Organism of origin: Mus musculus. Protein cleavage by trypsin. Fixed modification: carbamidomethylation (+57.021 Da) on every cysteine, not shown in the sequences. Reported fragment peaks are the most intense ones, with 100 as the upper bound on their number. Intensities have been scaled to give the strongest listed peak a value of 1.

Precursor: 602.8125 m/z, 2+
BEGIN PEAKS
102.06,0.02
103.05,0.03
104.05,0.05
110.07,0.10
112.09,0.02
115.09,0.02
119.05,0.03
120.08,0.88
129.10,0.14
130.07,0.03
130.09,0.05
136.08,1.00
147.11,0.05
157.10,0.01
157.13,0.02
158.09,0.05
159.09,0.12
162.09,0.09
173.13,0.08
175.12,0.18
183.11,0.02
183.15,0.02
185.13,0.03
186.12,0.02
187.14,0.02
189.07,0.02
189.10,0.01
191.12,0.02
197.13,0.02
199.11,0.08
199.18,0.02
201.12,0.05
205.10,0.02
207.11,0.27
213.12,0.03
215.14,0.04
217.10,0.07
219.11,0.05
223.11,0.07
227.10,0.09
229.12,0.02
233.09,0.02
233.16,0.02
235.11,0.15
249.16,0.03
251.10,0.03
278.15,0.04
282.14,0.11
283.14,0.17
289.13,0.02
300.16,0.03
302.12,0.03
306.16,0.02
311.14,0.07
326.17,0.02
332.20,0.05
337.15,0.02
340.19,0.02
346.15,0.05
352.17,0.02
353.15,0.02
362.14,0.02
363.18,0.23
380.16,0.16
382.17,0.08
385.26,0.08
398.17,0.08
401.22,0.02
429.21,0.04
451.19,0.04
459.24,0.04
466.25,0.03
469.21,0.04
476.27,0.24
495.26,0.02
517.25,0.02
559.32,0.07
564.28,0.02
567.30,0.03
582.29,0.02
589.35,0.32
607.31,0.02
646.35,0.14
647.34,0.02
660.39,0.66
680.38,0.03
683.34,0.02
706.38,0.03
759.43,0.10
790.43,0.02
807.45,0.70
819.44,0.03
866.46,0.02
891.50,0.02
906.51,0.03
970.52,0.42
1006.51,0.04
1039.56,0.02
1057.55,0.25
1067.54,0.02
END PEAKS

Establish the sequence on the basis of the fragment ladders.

The neutral mass is 1203.610 Da for the 2+ precursor at m/z 602.8125.

The y series goes from the C-terminus, and its starting value is water plus a proton (19.018):
y1 175.12: +156.10 = R
y2 306.16: +131.04 = M
y3 363.18: +57.02 = G
y4 476.27: +113.09 = L/I
y5 589.35: +113.08 = L/I
y6 660.39: +71.04 = A
y7 807.45: +147.06 = F
y8 970.52: +163.07 = Y
y9 1057.55: +87.03 = S
Beyond the last y ion, up to the whole peptide (MH+): 147.07 = F

Start at 1.007 (a proton) and follow the b series from the N-terminus:
b2 235.11: +234.10 = perhaps A + Y, or F + S, or H + P (order unknown)
b3 398.17: +163.06 = Y

The sequence assigned to this spectrum is FSYFALIGMR, and its computed mass is 1203.611 Da. Telling L from I takes more than these masses.

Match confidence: 99%
Ion assignments:
104.05: imm(M)
112.09: imm(R-NH3)
120.08: imm(F)
136.08: imm(Y)
157.13: internal-AL-CO
158.09: y1-NH3
175.12: y1
185.13: internal-AL
189.07: internal-GM
191.12: internal-FA-CO
207.11: a2
217.10: b2-H2O
219.11: internal-FA
223.11: internal-SY-CO
235.11: b2
251.10: internal-SY
283.14: internal-YF-CO
289.13: y2-NH3
306.16: y2
311.14: internal-YF
332.20: internal-FAL
346.15: y3-NH3
363.18: y3
380.16: b3-H2O
382.17: internal-YFA
398.17: b3
459.24: y4-NH3
469.21: internal-SYFA
476.27: y4
589.35: y5
660.39: y6
790.43: y7-NH3
807.45: y7
970.52: y8
1057.55: y9